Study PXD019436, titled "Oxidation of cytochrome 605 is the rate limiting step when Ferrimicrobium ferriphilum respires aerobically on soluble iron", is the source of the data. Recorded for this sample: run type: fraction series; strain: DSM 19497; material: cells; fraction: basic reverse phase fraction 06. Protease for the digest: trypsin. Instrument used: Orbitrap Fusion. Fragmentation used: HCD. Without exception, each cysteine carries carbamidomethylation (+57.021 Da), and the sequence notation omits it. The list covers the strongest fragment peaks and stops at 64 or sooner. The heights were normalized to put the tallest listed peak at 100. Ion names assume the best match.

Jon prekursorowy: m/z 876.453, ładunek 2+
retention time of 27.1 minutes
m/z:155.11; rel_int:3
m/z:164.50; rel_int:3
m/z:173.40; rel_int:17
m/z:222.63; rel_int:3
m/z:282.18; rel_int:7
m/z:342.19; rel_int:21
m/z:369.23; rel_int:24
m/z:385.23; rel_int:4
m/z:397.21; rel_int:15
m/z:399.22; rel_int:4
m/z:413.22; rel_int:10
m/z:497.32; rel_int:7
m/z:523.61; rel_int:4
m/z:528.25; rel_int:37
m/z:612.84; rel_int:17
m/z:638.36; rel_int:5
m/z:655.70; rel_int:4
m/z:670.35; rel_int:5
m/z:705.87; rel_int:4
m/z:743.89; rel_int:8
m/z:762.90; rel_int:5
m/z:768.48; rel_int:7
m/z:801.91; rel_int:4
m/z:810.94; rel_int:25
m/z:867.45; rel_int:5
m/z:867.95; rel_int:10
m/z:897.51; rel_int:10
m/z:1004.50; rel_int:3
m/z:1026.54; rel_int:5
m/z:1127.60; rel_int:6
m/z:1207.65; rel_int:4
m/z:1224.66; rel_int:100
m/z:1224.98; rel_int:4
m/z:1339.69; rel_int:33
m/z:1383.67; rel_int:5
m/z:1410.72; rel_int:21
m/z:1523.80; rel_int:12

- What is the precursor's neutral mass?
  1750.891 Da; that is (m/z − 1.00728) times 2.

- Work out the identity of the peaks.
  y3 (369.23) | y4 (497.32) | y7 (768.48) | y8 (897.51) | y10 (1127.60) | y11 (1224.66) | y11^2 (612.84) | y12 (1339.69) | y12^2 (670.35) | y13 (1410.72) | y13^2 (705.87) | y14 (1523.80) | y15^2 (810.94) | b3 (342.19) | b4 (413.22) | b5 (528.25) | b13 (1383.67) | y11-NH3 (1207.65) | a4 (385.23) | parent-H2O^2 (867.45) | parent-NH3^2 (867.95) | internal-PLA (282.18) | internal-PLAD (397.21)

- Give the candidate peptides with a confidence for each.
  MPLADPTEQ[Deamidated]ATVKPPR (99%)

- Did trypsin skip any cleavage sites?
  Zero.

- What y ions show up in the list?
  y3, y4, y7, y8, y10, y11, y12, y13, y14 and y15.

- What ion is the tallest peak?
  Peak at m/z 1224.66, assigned y11: the last 11 residues (PTEQATVKPPR), charge 1+.

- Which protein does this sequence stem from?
  Menaquinol-cytochrome c reductase cytochrome c subunit (qcrC, A0A0D8FWD7), residues 122 to 137.